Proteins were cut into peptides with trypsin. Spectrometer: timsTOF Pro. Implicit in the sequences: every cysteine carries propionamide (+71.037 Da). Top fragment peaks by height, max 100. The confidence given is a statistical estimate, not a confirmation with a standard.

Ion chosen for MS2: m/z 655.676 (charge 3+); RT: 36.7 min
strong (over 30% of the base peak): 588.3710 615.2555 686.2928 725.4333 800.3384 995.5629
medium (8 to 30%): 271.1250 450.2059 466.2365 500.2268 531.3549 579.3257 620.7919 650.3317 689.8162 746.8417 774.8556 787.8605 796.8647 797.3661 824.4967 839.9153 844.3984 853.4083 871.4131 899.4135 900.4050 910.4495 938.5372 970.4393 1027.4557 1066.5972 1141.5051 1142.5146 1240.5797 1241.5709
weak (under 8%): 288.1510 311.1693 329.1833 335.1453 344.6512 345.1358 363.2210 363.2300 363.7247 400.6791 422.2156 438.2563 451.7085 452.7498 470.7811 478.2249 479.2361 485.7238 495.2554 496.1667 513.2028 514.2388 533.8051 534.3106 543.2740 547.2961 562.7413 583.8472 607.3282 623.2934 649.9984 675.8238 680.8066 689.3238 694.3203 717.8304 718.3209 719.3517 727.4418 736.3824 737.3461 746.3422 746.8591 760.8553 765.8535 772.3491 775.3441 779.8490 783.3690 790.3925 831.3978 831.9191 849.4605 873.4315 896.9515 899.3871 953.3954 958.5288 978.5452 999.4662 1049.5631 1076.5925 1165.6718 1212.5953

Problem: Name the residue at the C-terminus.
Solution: It is lysine (K).

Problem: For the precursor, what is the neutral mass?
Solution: 1964.006 Da, calculated as (m/z − 1.00728) × 3.

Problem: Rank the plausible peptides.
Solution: {"MRPDDANVAGNVHGGTILK": "99%"}

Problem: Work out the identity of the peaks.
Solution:
271.1250,b2-NH3
288.1510,b2
329.1833,int(GGTI)
363.2210,y7^2
400.6791,b7^2
450.2059,b8^2
485.7238,b9^2
500.2268,b4
514.2388,b10^2
531.3549,y5
533.8051,y11^2
534.3106,y11^2 13C
562.7413,b11-NH3^2
588.3710,y6
615.2555,b5
620.7919,b12^2
649.9984,precursor-NH3^3
680.8066,b13-NH3^2
686.2928,b6
689.3238,b13^2
717.8304,b14^2
725.4333,y7
737.3461,b15-H2O^2
746.3422,b15^2
787.8605,b16-H2O^2
796.8647,b16^2
797.3661,b16^2 13C
800.3384,b7
824.4967,y8
844.3984,b17-H2O^2
853.4083,b17^2
871.4131,a8
899.4135,b8
938.5372,y9
970.4393,b9
978.5452,y10-NH3
995.5629,y10
999.4662,a10
1027.4557,b10
1049.5631,y11-NH3
1066.5972,y11
1141.5051,b11
1142.5146,b11 13C
1165.6718,y12
1240.5797,b12

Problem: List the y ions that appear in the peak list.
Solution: y5, y6, y7, y8, y9, y10, y11 and y12.

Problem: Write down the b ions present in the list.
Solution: b2, b4, b5, b6, b7, b8, b9, b10, b11, b12, b13, b14, b15, b16 and b17.